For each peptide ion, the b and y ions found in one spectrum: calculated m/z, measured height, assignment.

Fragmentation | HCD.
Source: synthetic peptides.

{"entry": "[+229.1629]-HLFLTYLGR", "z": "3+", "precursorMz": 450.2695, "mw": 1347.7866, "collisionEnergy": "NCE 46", "peak_list": [[175.12, 180, "y1"], [184.12, 60, "b1^2"], [232.14, 90, "y2"], [240.66, 10, "b2^2"], [345.22, 120, "y3"], [367.23, 1000, "b1"], [480.31, 350, "b2"], [508.29, 100, "y4"], [609.34, 100, "y5"], [627.38, 60, "b3"], [722.42, 40, "y6"]]}

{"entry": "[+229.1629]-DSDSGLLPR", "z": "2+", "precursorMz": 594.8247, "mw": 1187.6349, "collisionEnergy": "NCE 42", "peak_list": [[175.12, 280, "y1"], [272.17, 360, "y2"], [345.20, 200, "b1"], [385.26, 70, "y3"], [432.23, 80, "b2"], [498.34, 30, "y4"], [547.26, 430, "b3"], [555.36, 60, "y5"], [634.29, 120, "b4"], [642.39, 720, "y6"], [691.31, 1000, "b5"], [757.42, 40, "y7"], [804.39, 650, "b6"], [844.45, 350, "y8"], [917.48, 130, "b7"]]}

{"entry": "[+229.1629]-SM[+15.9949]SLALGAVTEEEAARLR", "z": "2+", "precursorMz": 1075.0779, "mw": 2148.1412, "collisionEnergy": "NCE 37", "peak_list": [[175.12, 200, "y1"], [288.20, 67, "y2"], [317.20, 156, "b1"], [444.30, 22, "y3"], [551.27, 44, "b3"], [586.38, 89, "y5"], [664.35, 44, "b4"], [715.42, 89, "y6"], [735.39, 111, "b5"], [799.95, 67, "y15^2"], [843.46, 44, "y16^2"], [844.46, 89, "y7"], [848.47, 44, "b6"], [905.50, 22, "b7"], [931.48, 22, "b16^2"], [973.51, 22, "y8"], [976.53, 44, "b8"], [1075.60, 1000, "b9"], [1173.62, 44, "y10"], [1244.66, 22, "y11"], [1301.68, 111, "y12"], [1414.76, 44, "y13"], [1485.80, 44, "y14"]]}

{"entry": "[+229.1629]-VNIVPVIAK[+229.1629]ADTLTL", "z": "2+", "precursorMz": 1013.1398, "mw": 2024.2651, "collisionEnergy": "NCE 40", "peak_list": [[329.24, 350, "b1"], [443.28, 1000, "b2"], [556.37, 850, "b3"], [655.43, 630, "b4"], [696.97, 70, "b9^2"], [732.49, 30, "b10^2"], [752.49, 30, "b5"], [790.00, 230, "b11^2"], [840.53, 60, "b12^2"], [851.56, 90, "b6"], [897.07, 30, "b13^2"], [947.59, 10, "b14^2"], [964.64, 50, "b7"], [990.60, 80, "y7"], [1035.68, 30, "b8"], [1061.64, 100, "y8"], [1174.72, 50, "y9"], [1273.79, 10, "y10"], [1370.85, 170, "y11"], [1469.91, 30, "y12"]]}

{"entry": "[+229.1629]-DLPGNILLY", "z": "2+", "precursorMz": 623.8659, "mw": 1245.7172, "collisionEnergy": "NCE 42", "peak_list": [[182.08, 40, "y1"], [295.17, 30, "y2"], [345.20, 110, "b1"], [458.28, 310, "b2"], [555.33, 10, "b3"], [612.36, 150, "b4"], [726.40, 1000, "b5"], [839.48, 210, "b6"], [952.57, 30, "b7"]]}

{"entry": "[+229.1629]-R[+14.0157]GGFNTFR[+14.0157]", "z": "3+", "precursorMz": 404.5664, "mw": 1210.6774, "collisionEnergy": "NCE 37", "peak_list": [[189.13, 1000, "y1"], [200.65, 80, "b1^2"], [229.16, 30, "b2^2"], [257.67, 40, "b3^2"], [331.20, 110, "b4^2"], [336.20, 340, "y2"], [388.22, 450, "b5^2"], [437.25, 340, "y3"], [438.75, 160, "b6^2"], [512.28, 30, "b7^2"], [551.29, 280, "y4"], [661.40, 30, "b4"], [698.36, 20, "y5"], [755.38, 40, "y6"], [775.44, 90, "b5"], [812.40, 140, "y7"], [876.49, 20, "b6"]]}

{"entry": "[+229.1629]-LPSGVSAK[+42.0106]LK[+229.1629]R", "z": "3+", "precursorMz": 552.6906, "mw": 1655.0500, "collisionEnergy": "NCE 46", "peak_list": [[175.12, 590, "y1"], [266.69, 10, "y2^2"], [323.23, 30, "y3^2"], [343.25, 1000, "b1"], [408.29, 40, "y4^2"], [440.31, 40, "b2"], [443.81, 50, "y5^2"], [487.32, 100, "y6^2"], [527.34, 110, "b3"], [532.38, 40, "y2"], [536.86, 30, "y7^2"], [565.37, 110, "y8^2"], [584.36, 470, "b4"], [608.88, 210, "y9^2"], [645.46, 70, "y3"], [657.41, 910, "y10^2"], [683.43, 100, "b5"], [770.46, 80, "b6"], [815.57, 80, "y4"], [841.50, 40, "b7"], [886.60, 90, "y5"], [973.64, 220, "y6"], [1011.60, 40, "b8"], [1072.70, 30, "y7"], [1124.69, 20, "b9"], [1129.73, 70, "y8"], [1216.76, 130, "y9"], [1313.81, 70, "y10"]]}

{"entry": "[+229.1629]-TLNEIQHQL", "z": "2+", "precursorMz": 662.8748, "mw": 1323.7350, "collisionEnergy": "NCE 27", "peak_list": [[260.16, 100, "y2"], [331.22, 10, "b1"], [397.22, 260, "y3"], [444.30, 10, "b2"], [525.28, 40, "y4"], [533.30, 380, "b7^2"], [558.34, 10, "b3"], [597.33, 1000, "b8^2"], [638.36, 20, "y5"], [687.39, 90, "b4"], [800.47, 100, "b5"], [928.53, 260, "b6"], [1065.59, 80, "b7"]]}